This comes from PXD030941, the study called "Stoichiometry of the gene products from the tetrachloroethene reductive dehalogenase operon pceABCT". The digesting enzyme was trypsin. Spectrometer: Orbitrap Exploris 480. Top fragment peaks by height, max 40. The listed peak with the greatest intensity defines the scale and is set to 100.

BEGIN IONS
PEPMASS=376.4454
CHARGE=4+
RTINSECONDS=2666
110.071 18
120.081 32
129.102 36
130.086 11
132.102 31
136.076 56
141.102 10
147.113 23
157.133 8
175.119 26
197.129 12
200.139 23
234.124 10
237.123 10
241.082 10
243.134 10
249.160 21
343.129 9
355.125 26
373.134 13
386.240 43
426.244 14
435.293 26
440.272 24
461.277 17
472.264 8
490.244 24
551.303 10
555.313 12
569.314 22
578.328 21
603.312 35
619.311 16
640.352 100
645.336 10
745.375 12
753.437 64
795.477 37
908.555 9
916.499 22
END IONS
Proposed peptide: EENITYLAEHKR
Confidence: almost certain, 99%
Could also be: none close
Modifications: none
Chemical formula: C65H103N19O22
Precursor mass error: -0.0 ppm
Bond coverage: 7 of 11
Peak labels: {"110.071": "imm(H)", "136.076": "imm(Y)", "175.119": "y(1)", "241.082": "b(2)-H2O", "355.125": "b(3)-H2O", "373.134": "b(3)", "440.272": "y(3)", "551.303": "y(4)-H2O", "569.314": "y(4)", "640.352": "y(5)", "753.437": "y(6)", "916.499": "y(7)"}